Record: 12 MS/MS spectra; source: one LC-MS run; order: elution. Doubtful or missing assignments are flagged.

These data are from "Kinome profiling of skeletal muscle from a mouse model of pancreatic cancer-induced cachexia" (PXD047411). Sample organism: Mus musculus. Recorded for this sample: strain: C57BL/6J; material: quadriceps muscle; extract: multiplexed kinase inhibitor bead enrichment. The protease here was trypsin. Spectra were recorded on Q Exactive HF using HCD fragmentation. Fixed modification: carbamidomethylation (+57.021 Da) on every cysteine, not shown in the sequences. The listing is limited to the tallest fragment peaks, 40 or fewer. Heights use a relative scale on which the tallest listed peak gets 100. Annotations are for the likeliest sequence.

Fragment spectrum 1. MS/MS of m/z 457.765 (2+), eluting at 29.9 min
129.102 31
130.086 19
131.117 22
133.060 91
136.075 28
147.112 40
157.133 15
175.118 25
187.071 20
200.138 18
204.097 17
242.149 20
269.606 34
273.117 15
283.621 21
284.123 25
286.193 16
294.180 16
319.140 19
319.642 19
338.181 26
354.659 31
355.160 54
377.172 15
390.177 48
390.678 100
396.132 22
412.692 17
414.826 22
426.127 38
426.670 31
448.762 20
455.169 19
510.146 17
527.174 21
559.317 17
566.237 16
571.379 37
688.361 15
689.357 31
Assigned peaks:
- 147.11: y1+
- 571.38: y5+
- 129.10: y1-H2O+
- 448.76: parent-H2O++
- 130.09: y1-NH3+
- 286.19: y5++
- 273.12: b3+
Peptide: QGSAPLTIK
Assignment confidence: 0.30

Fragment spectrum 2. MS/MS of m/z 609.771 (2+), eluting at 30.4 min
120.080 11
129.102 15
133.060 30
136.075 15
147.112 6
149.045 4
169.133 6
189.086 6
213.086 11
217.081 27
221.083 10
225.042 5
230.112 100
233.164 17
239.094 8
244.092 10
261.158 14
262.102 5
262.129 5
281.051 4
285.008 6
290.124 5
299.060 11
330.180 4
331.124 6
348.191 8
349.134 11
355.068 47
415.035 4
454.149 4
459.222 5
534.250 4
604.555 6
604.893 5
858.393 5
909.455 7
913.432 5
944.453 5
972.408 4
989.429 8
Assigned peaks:
- 230.11: y2+
- 133.06: y1+
- 213.09: y2-NH3+
- 989.43: b9+
- 331.12: internal ENS
- 858.39: b8+
- 972.41: b9-NH3+
Peptide: KDENSINGMPN
Assignment confidence: 0.70

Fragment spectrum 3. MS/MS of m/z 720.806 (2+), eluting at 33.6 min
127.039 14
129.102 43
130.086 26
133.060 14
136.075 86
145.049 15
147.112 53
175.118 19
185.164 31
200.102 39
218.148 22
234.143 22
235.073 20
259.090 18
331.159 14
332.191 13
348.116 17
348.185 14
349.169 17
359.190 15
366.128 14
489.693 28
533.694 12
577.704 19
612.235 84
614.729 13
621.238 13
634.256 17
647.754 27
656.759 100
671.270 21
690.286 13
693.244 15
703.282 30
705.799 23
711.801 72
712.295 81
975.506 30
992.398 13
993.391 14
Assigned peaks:
- 712.30: parent-NH3++
- 711.80: parent-H2O++
- 147.11: y1+
- 129.10: y1-H2O+
- 185.16: a2+
- 130.09: y1-NH3+
- 218.15: y2+
- 671.27: y12++
- 577.70: y10-NH3++
- 332.19: y3+
- 614.73: y11++
Peptide: VLGNPSNEEMNAK and a calcium ion in place of two protons (+37.947 Da), position not fixed by the fragments
Assignment confidence: 0.40

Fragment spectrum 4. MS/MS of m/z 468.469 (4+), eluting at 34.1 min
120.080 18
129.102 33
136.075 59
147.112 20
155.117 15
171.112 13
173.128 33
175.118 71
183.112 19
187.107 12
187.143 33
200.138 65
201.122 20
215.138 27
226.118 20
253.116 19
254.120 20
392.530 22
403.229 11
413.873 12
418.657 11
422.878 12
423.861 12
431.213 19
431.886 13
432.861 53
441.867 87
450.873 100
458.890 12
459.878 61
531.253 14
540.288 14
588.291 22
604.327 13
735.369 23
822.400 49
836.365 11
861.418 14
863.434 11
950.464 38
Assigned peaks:
- 175.12: y1+
- 136.08: imm. Y
- 431.21: y7++
- 861.42: y7+
- 540.29: y4+
- 403.23: y3+
Peptide: RPTD(-18.01)DGGSEITGYHVER
Assignment confidence: 0.10
Close rivals: RPTDD(-18.01)GGSEITGYHVER (prob. 0.10); RPT(-18.01)DDGGSEITGYHVER (prob. 0.05)

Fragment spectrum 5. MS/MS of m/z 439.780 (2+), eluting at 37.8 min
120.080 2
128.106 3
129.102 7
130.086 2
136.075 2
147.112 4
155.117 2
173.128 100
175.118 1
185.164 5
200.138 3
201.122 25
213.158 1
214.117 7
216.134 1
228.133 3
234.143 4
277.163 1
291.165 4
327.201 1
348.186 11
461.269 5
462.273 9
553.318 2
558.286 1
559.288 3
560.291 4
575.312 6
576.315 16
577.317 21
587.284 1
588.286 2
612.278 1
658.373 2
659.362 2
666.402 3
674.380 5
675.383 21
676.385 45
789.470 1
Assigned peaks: no ion series assigned
Peptide: none found

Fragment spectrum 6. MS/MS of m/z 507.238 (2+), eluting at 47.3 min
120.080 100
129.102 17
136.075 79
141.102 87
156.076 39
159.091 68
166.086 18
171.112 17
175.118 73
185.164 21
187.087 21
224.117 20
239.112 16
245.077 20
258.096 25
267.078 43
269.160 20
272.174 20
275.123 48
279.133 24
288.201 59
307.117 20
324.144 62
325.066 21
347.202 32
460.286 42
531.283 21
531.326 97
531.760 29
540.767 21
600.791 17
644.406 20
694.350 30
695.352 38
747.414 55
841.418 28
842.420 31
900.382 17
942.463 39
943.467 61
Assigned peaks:
- 156.08: y1+
- 269.16: y2+
- 900.38: y8+
- 171.11: b2+
Peptide: LGEQMADLH
Assignment confidence: 0.75

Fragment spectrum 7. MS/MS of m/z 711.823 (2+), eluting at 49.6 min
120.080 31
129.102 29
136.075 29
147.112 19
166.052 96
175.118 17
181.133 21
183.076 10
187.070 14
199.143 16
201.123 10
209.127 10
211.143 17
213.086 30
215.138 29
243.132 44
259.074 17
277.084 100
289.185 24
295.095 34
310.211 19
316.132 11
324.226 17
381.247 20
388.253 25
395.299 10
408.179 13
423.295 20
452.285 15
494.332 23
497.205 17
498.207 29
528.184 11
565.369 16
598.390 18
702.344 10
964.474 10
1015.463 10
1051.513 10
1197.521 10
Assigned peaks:
- 277.08: y2-H2O+
- 166.05: y1+
- 243.13: b2+
- 295.10: y2+
- 215.14: a2+
- 408.18: y3+
- 1015.46: b11+
Peptide: LEEAGGATSAQIEM(+15.99)
Assignment confidence: 0.75

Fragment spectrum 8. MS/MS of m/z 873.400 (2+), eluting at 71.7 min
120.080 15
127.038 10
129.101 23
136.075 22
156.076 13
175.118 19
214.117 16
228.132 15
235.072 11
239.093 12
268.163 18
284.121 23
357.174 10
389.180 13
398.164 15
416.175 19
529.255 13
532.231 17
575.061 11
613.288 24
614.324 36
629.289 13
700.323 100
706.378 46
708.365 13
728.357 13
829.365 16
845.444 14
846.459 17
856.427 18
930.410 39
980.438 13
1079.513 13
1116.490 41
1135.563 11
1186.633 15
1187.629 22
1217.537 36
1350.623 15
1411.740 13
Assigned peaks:
- 700.32: y8+
- 1116.49: y11+
- 930.41: y10+
- 1217.54: y12+
- 284.12: b3-H2O+
- 129.10: y1-H2O+
- 416.18: b4+
- 532.23: y6+
- 214.12: internal VN
- 829.37: y9+
- 228.13: internal NL
- 398.16: b4-H2O+
- 529.26: b5+
- 389.18: internal TWT
Peptide: DSVNLTWTEPASD(-18.01)GGSK
Assignment confidence: 0.25
Close rivals: DSVNLTWTEPASDGGS(-18.01)K (prob. 0.05); DSVNLTWTEPAS(-18.01)DGGSK (prob. 0.05)

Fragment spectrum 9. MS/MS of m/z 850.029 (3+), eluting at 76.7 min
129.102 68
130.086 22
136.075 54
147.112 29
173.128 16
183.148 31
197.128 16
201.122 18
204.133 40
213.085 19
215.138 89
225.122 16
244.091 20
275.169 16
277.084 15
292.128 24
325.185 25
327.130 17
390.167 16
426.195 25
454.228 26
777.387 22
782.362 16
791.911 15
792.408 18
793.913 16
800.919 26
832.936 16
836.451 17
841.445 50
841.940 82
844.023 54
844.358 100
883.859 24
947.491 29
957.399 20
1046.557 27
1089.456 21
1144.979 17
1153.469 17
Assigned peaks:
- 844.36: parent-NH3+++
- 215.14: a2+
- 129.10: y1-H2O+
- 844.02: parent-H2O+++
- 136.08: imm. Y
- 204.13: y2+
- 147.11: y1+
- 883.86: b15++
- 130.09: y1-NH3+
- 244.09: internal EGG
- 957.40: b16++
- 1144.98: y21-NH3++
- 1153.47: y21++
- 225.12: b2-H2O+
- 782.36: y8+
- 275.17: y3+
Peptide: EIETYHNLLEGGQEDFESSGAGK, carrying a potassium ion in place of a proton (+37.956 Da) at an undetermined site
Assignment confidence: 0.40

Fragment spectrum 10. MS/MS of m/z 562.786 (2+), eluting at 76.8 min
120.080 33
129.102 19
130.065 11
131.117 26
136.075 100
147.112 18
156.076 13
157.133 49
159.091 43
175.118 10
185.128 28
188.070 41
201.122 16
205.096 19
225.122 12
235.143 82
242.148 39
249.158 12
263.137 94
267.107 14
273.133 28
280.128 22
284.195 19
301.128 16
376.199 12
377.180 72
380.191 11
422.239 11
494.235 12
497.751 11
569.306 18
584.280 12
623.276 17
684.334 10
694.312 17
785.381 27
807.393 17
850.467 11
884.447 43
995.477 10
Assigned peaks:
- 157.13: a2+
- 159.09: imm. W
- 185.13: b2+
- 205.10: y1+
- 807.39: b7+
- 584.28: y4+
Peptide: LAENIHELW
Assignment confidence: 0.75

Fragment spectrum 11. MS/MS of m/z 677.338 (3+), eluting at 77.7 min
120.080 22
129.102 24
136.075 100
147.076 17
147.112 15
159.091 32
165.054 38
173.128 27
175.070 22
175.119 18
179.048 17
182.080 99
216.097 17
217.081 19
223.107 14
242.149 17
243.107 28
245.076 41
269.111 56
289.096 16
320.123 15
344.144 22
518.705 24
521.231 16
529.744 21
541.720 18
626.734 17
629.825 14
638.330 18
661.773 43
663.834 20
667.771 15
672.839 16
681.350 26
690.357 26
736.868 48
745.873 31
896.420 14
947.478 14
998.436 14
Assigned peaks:
- 136.08: imm. Y
- 182.08: y1+
- 269.11: y2+
- 736.87: b13-H2O++
- 745.87: b13++
- 217.08: b2+
- 638.33: b11++
- 672.84: b12-H2O++
- 629.83: b11-NH3++
- 947.48: b8+
Peptide: ESLIMHHVLNTSQLASSY
Assignment confidence: 0.85

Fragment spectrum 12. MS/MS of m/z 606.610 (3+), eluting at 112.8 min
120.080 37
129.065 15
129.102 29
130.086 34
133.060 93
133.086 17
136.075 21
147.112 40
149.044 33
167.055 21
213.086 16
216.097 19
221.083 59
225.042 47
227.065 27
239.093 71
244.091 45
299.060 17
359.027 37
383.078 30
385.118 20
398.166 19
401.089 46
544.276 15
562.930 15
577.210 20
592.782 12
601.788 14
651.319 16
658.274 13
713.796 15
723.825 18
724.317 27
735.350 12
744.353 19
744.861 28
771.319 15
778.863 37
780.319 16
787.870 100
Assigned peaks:
- 787.87: y14++
- 244.09: b2+
- 147.11: y1+
- 778.86: y14-H2O++
- 120.08: imm. F
- 130.09: y1-NH3+
- 129.10: y1-H2O+
- 227.07: b2-NH3+
- 744.35: y13++
- 216.10: a2+
- 651.32: y11++
- 601.79: y10++
- 735.35: y13-H2O++
- 592.78: y10-H2O++
Peptide: DQSGEVDFQSLVSQLK with a calcium ion in place of two protons (+37.947 Da) (unlocalised)
Assignment confidence: 0.40